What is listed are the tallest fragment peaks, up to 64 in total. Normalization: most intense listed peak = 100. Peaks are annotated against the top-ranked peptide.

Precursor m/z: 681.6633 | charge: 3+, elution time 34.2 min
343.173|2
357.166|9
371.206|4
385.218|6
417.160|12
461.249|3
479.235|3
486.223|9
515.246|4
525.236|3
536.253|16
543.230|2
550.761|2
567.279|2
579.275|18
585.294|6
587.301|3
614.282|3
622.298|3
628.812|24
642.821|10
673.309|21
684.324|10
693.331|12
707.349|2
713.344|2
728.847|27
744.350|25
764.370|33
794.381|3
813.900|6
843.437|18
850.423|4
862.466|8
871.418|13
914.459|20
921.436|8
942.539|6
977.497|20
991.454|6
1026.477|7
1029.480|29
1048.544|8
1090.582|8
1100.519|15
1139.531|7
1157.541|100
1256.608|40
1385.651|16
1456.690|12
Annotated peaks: {"479.24": "y4", "536.25": "y5", "673.31": "y6", "744.35": "y7", "914.46": "y9", "1029.48": "y10", "515.25": "y10²⁺", "1100.52": "y11", "550.76": "y11²⁺", "1157.54": "y12", "579.28": "y12²⁺", "1256.61": "y13", "628.81": "y13²⁺", "1385.65": "y14", "693.33": "y14²⁺", "1456.69": "y15", "728.85": "y15²⁺", "764.37": "y16²⁺", "813.90": "y17²⁺", "871.42": "y18²⁺", "1139.53": "y12-H2O", "684.32": "y14-H2O²⁺"}
Candidates, best first:
1) AMVDVAAEVGADAVAHGC[+71.0371]TGK	0.70

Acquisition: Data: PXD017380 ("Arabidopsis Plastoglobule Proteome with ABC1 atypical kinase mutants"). Sample species: Arabidopsis thaliana. Conditions of this sample: strain: Col-0; time: 2.5 weeks growth; medium: soil, 16 hour photoperiod. The peptides result from digestion with trypsin. Instrument of acquisition: Q Exactive.